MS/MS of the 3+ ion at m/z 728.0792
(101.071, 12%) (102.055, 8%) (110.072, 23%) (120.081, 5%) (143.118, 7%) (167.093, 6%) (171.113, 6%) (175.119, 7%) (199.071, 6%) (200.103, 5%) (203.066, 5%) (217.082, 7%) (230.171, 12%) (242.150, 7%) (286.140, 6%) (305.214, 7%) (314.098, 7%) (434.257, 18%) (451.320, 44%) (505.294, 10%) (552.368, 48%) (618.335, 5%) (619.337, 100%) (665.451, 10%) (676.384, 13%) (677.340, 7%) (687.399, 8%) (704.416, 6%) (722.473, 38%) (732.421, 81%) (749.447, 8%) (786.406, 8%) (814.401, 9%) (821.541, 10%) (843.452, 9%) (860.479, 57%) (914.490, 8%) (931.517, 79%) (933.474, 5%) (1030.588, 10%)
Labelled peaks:
y1: 451.320
y2: 552.368
y3: 665.451
y4: 722.473
y5: 821.541
b1: 434.257
b2: 505.294
b3: 619.337
b4: 732.421
b5: 860.479
b6: 931.517
b7: 1030.588
b5-NH3: 843.452
b6-NH3: 914.490
int AV-CO: 143.118
int AV: 171.113
int SE-H2O: 199.071
int QA: 200.103
int DS: 203.066
int SE: 217.082
int IQ: 242.150
int AVD: 286.140
immonium Q: 101.071
immonium E: 102.055
intact tag: 305.214
Top hit: (+304.21)-EANIQAVDSEVGLTK(+304.21) 99%
Modified residues: a TMTpro tag on the N-terminus and a TMTpro tag on K15
Chemical formula: C82[13C]14H162N20[15N]4O32
Precursor error: +0.9 ppm
Explained intensity: 82%
Bonds covered: 12 of 14
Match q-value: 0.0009
Protein match: STE20-like serine/threonine-protein kinase (SLK, Q9H2G2)
Protein positions: 510-524
Taxon: Homo sapiens

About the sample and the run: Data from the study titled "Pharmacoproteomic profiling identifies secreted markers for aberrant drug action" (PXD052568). Sample organism: Homo sapiens. Conditions of this sample: strain: HepaRG. Cleaved with trypsin.